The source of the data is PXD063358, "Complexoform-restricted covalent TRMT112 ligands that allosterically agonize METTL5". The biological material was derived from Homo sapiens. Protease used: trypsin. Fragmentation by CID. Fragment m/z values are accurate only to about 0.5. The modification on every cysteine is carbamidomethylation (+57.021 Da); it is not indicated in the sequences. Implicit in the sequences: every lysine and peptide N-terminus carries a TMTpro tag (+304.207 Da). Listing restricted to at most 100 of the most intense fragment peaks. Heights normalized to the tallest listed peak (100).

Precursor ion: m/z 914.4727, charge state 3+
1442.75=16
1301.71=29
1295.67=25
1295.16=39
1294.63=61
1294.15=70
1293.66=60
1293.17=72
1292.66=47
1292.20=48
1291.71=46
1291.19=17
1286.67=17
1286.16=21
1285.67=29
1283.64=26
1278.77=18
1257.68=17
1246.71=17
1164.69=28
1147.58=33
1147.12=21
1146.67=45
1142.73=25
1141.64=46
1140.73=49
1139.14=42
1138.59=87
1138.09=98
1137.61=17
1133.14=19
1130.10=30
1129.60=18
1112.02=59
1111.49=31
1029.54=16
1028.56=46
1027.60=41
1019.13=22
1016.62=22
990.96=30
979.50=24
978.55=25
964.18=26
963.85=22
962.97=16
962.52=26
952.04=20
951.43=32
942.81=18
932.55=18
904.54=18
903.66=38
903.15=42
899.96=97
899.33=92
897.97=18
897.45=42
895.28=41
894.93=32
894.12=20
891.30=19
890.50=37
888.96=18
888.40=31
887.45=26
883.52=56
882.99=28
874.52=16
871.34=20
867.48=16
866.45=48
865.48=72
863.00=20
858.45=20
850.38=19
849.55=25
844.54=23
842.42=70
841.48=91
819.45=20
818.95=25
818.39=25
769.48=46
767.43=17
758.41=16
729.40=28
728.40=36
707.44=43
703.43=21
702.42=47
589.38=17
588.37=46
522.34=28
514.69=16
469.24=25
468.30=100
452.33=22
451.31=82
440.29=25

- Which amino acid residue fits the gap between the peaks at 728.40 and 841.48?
  The observed gap, 113.08, agrees with the residue mass of leucine or isoleucine (L/I), 113.08.

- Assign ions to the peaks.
  * 468.30 = b1
* 841.48 = b4
* 451.31 = y1
* 865.48 = y4
* 1140.73 = b6
* 866.45 = y4 iso1
* 702.42 = y3
* 588.37 = y2
* 1027.60 = b5
* 728.40 = b3
* 951.43 = y12^2+
* 1164.69 = y7
* 978.55 = y5
* 818.39 = b10^2+
* 469.24 = b1 iso1
* 440.29 = a1
* 452.33 = y1 iso1
* 703.43 = y3 iso1
* 1278.77 = y8
* 589.38 = y2 iso1

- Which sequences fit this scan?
  YPYLWLCYNGEIYNHK
Certainty: very high

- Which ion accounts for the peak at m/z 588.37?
  Ion: y2. m/z: 588.37. Corresponds to the last 2 residues (HK), charge 1+.

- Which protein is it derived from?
  Asparagine synthetase [glutamine-hydrolyzing] (ASNS, P08243), residues 67 to 82.